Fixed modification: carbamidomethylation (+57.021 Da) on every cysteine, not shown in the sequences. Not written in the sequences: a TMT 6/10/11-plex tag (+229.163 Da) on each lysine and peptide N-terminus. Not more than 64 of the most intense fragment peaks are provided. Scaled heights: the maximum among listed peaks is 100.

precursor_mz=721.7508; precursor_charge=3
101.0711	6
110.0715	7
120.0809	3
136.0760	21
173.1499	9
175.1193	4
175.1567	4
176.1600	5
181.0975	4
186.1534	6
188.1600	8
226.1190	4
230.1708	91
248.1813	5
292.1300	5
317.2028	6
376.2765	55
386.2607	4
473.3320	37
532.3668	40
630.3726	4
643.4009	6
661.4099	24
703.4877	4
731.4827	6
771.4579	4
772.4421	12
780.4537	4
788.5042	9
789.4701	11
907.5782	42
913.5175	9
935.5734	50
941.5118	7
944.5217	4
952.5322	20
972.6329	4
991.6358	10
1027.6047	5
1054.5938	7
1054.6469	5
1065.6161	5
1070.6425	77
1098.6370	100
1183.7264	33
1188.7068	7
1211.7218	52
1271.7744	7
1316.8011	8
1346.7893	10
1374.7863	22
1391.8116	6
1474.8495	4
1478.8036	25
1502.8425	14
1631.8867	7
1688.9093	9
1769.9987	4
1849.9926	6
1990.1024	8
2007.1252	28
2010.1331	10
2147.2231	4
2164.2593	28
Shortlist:
1. SGKGFYIYQEGVK | 0.99
Calculated monoisotopic mass: 2162.2344 Da
Precursor mass error: -1.8 ppm
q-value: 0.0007
From protein: Trifunctional enzyme subunit alpha, mitochondrial (HADHA, P40939)
Location: 632-644
Neutral mass: 2162.231 Da
Annotation: [(1098.64, "b6+"), (230.17, "whole tag"), (1070.64, "a6+"), (376.28, "y1+"), (1211.72, "b7+"), (935.57, "b5+"), (907.58, "a5+"), (532.37, "y3+"), (1183.73, "a7+"), (661.41, "y4+"), (1374.79, "b8+"), (136.08, "imm(Y)"), (952.53, "y6+"), (1502.84, "b9+"), (772.44, "y5-NH3+"), (789.47, "y5+"), (1346.79, "a8+"), (788.50, "b4+"), (1688.91, "b11+"), (1631.89, "b10+"), (101.07, "imm(Q)"), (731.48, "b3+"), (643.40, "y4-H2O+"), (317.20, "b1+"), (292.13, "internal-YQ"), (1065.62, "y7+"), (771.46, "y5-H2O+"), (1474.85, "a9+"), (703.49, "a3+"), (120.08, "imm(F)")]

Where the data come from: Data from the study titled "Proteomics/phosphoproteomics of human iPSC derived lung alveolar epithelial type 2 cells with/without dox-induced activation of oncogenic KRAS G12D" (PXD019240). The sample was taken from Homo sapiens. Sample conditions: strain: iPSC line with NKX2-1 GFP and SFTPC tdTomato reporters; material: iPSC-derived alveolar epithelial type 2 cells; genotype: doxycycline-inducible KRAS G12D in AAVS1; extract: whole proteome; tmt mix: doxycycline vs vehicle. Cleavage enzyme: trypsin. MS/MS acquired on Q Exactive HF-X. Charge deconvolution was applied to those fragments whose charge was readable.